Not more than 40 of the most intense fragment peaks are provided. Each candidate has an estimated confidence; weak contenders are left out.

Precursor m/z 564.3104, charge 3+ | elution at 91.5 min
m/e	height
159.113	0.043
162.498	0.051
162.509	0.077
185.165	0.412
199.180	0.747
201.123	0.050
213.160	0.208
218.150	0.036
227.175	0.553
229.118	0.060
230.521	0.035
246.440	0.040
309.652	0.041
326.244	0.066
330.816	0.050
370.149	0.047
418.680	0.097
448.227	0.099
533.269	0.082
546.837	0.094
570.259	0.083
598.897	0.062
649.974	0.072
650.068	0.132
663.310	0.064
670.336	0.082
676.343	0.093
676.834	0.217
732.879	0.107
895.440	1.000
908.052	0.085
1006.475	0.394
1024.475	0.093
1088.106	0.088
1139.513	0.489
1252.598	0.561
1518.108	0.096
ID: ILLVIDEPQHEWAK
P(correct): 99%
Competing matches: none close
Modified residues: none
Formula: C79H123N19O22
Calculated mass: 1689.9090 Da
Bond coverage: 9 of 13
Annotation:
218.150: y2
533.269: y4
670.336: y5
895.440: y7
448.227: y7++
1024.475: y8
1139.513: y9
570.259: y9++
1252.598: y10
676.343: y11++
732.879: y12++
227.175: b2
201.123: y2-NH3
1006.475: y8-H2O
199.180: a2
185.165: internal-LV-CO
213.160: internal-LV
229.118: internal-ID
326.244: internal-LLV

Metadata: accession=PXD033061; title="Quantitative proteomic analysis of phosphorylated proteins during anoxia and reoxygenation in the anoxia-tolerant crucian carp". Species sampled: Carassius carassius. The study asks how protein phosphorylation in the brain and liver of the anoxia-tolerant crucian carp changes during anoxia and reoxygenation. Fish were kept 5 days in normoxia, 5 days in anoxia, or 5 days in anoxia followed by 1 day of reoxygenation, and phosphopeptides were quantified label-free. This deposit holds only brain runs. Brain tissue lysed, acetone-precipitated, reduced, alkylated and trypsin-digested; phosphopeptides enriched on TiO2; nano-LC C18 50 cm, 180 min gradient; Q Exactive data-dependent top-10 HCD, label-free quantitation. Conditions of this sample: material: brain; extract: phosphopeptides (TiO2 enrichment). Proteins were proteolysed with trypsin. The peptides were measured on Q Exactive.